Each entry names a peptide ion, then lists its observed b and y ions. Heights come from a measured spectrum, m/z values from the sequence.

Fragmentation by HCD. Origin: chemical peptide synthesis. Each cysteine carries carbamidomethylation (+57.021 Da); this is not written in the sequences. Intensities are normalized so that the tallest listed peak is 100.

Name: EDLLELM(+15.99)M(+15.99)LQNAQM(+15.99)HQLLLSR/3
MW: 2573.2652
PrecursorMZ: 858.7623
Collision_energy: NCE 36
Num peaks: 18
175.119 27 y1
245.077 100 b2
262.151 28 y2
358.161 54 b3
375.235 33 y3
471.245 6 b4
488.319 27 y4
600.288 5 b5
601.403 39 y5
727.880 5 y12 2+
729.462 28 y6
857.940 4 y14 2+
866.521 40 y7
1013.556 13 y8
1141.615 6 y9
1212.652 12 y10
1326.695 15 y11
1454.753 6 y12

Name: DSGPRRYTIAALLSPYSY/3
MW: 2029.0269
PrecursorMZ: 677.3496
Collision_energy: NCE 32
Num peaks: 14
182.081 44 y1
269.113 54 y2
432.177 2 y3
467.230 1 b8 2+
529.229 12 y4
559.291 1 b10 2+
594.810 8 b11 2+
616.261 3 y5
651.352 24 b12 2+
707.894 32 b13 2+
751.410 100 b14 2+
799.936 5 b15 2+
881.468 52 b16 2+
924.984 18 b17 2+

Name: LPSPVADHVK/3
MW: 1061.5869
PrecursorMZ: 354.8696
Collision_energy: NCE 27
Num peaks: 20
147.113 9 y1
192.124 3 y3 2+
211.144 7 b2
246.181 6 y2
249.637 1 y4 2+
285.156 2 y5 2+
298.176 4 b3
334.690 3 y6 2+
383.216 100 y7 2+
395.229 6 b4
426.732 27 y8 2+
475.259 18 y9 2+
494.297 3 b5
498.267 11 y4
569.304 55 y5
668.373 29 y6
680.361 1 b7
765.425 63 y7
817.420 1 b8
852.457 19 y8

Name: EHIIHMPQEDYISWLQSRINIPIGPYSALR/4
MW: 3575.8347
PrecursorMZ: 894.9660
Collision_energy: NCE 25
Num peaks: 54
175.119 7 y1
267.109 17 b2
353.698 11 y6 2+
380.193 10 b3
381.192 2 b6 2+
382.208 10 y7 2+
446.272 4 y4
487.277 62 y9 2+
493.277 8 b4
493.747 5 b8 2+
543.819 2 y10 2+
558.269 6 b9 2+
609.336 4 y5
615.782 48 b10 2+
630.336 11 b5
697.314 51 b11 2+
706.388 19 y6
735.433 4 y13 2+
753.856 19 b12 2+
755.369 8 b18 3+
761.376 24 b6
763.410 52 y7
778.949 12 y14 2+
797.372 14 b13 2+
831.078 11 b20 3+
842.978 32 y15 2+
858.429 3 b7
868.772 7 b21 3+
876.494 18 y8
890.412 7 b14 2+
899.520 43 y16 2+
939.496 10 y24 3+
946.954 7 b15 2+
973.547 75 y9
986.488 7 b8
992.560 32 y17 2+
1036.076 100 y18 2+
1066.557 3 y27 3+
1092.618 25 y19 2+
1115.530 3 b9
1174.150 7 y20 2+
1189.092 3 b19 2+
1200.674 5 y11
1230.557 6 b10
1231.663 12 y21 2+
1246.113 16 b20 2+
1296.184 6 y22 2+
1302.655 19 b21 2+
1313.758 2 y12
1393.620 6 b11
1407.723 3 b23 2+
1408.740 6 y24 2+
1506.705 3 b12
1593.737 2 b13